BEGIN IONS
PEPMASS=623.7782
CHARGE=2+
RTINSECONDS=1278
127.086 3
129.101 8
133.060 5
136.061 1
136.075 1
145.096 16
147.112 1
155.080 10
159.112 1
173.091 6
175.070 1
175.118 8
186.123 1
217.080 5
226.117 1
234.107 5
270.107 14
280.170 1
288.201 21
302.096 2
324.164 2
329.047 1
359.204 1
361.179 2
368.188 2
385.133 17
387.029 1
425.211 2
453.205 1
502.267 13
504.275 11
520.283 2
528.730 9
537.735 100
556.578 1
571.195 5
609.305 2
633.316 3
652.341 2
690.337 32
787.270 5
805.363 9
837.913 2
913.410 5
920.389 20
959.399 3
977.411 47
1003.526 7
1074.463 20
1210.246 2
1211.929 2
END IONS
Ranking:
* TAPGDDGESEIR, high
Calculated mass: 1245.5473 Da
Explained intensity: 81%
Protein: Dolichyl-diphosphooligosaccharide--protein glycosyltransferase subunit 1 (OST1, P41543)
Position in protein: 102-113
Organism: Saccharomyces cerevisiae
Specificity: one end was not made by the enzyme
Order taken from the database: T1-A2, S9-E10
Fragment annotation: 145.10 a2+; 155.08 b2-H2O+; 173.09 b2+; 175.12 y1+; 217.08 internal-ES; 226.12 internal-APG; 270.11 internal-PGD; 288.20 y2+; 302.10 internal-DGE; 385.13 internal-PGDD; 504.28 y4+; 528.73 y10-H2O++; 537.74 y10++; 571.20 internal-PGDDGE; 633.32 y5+; 690.34 y6+; 805.36 y7+; 920.39 y8+; 959.40 y9-H2O+; 977.41 y9+; 1074.46 y10+

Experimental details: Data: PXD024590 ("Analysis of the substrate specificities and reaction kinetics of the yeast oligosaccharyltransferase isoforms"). Sample organism: Saccharomyces cerevisiae. Digestion was done with trypsin. The instrument in this experiment was Q Exactive; ions were fragmented by HCD.